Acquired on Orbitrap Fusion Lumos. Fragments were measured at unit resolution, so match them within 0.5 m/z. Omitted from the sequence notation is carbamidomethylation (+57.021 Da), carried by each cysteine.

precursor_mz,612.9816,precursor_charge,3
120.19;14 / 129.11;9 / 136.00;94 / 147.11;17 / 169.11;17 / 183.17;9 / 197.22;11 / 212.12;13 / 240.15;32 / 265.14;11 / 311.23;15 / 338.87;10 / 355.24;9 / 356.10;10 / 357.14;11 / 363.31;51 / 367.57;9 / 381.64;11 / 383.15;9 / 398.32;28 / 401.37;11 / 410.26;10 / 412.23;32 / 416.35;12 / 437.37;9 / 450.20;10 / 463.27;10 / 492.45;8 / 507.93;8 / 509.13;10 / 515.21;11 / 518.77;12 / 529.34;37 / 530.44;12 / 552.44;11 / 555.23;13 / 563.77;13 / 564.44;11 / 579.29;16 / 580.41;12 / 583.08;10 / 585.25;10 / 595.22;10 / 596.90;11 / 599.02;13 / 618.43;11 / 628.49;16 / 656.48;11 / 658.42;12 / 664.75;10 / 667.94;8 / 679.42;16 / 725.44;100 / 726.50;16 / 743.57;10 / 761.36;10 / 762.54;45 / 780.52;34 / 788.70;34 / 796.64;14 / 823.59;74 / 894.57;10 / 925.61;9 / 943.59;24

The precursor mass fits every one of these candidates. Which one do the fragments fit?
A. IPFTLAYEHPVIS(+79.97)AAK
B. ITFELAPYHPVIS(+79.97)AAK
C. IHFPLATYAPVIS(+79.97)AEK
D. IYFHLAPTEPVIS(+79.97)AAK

Choose C, IHFPLATYAPVIS(+79.97)AEK. Series b and y, matched ions: 4 for A, 4 for B, 13 for C and 7 for D.

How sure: 99%
Interpreted peaks: {"y7-H3PO4": 725.44, "Y immonium": 136.00, "y7": 823.59, "y7-H3PO4 2+": 363.31, "b7-H2O": 762.54, "y9 2+ or y5-H3PO4": 529.34, "b7": 780.52, "y7 2+": 412.23, "b3": 398.32, "b8": 943.59, "y1": 147.11, "b6": 679.42, "y6-H3PO4": 628.49, "F immonium": 120.19, "y4-H3PO4": 416.35, "b11-H2O 2+": 596.90, "y8": 894.57, "b8-H2O": 925.61, "b9 2+": 507.93}